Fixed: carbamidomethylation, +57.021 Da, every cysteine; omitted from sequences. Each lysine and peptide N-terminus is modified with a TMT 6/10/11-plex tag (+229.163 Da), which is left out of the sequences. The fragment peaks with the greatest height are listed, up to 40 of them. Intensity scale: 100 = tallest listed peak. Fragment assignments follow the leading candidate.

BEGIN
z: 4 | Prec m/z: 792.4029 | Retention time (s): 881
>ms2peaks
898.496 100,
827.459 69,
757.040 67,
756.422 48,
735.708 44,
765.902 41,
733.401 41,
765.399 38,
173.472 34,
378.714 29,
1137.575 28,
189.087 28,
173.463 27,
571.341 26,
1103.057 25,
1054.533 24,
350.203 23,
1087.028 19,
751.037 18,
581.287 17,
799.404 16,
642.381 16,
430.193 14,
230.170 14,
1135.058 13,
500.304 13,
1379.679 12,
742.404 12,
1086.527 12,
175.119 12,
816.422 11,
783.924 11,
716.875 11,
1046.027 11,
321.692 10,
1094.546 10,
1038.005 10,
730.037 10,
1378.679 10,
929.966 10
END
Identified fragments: {"y_1 +R": 175.119, "y_13^2": 716.875, "y_14^2 +P": 765.399, "y_17^2 +NNT": 929.966, "y_19^2 +SE": 1038.005, "y_20^2 +P": 1086.527, "y_21^2 +P": 1135.058, "y_21^3": 757.040, "b_3 +QAA": 500.304, "b_4 +A": 571.341, "b_5 +A": 642.381, "b_7 +GG": 756.422, "b_8 +A": 827.459, "b_9 +A": 898.496, "y_14-CH4SO^2": 733.401, "y_20-CH4SO^2": 1054.533, "y_21-CH4SO^2": 1103.057, "intact tag": 230.170, "y_14^2 M+1": 765.902, "y_20^2 M+1": 1087.028}
Suggested sequence: QAAAAGGAAPPSENNTPPPAARPTPPPM[Oxidation]ER, probability 0.90
PTMs: oxidation on M28
Elemental formula: C132[13C]4H217N40[15N]O44S
Error: -0.1 ppm
Matched intensity: 62%
Source protein: Eukaryotic translation initiation factor 3 subunit A (TIF32, G0SHB1)
Position in protein: 943-972
Organism: Chaetomium thermophilum
Neutral mass: 3165.582 Da
Residues whose order the peaks leave open: Q1-A3, S12-E13, N14-T16, P18-E29

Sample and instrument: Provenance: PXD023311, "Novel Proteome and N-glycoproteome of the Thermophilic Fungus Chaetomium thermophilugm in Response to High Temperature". Organism of origin: Thermochaetoides thermophila. Sample details: strain: CGMCC 3.17990; material: mycelium; medium: CCM medium; time: 3 days growth; temperature: 30, 50 and 55 °C mixed in one TMT set; fraction: 1. The protein sample was treated with trypsin for digestion. Fragmentation: HCD; instrument: Q Exactive Plus.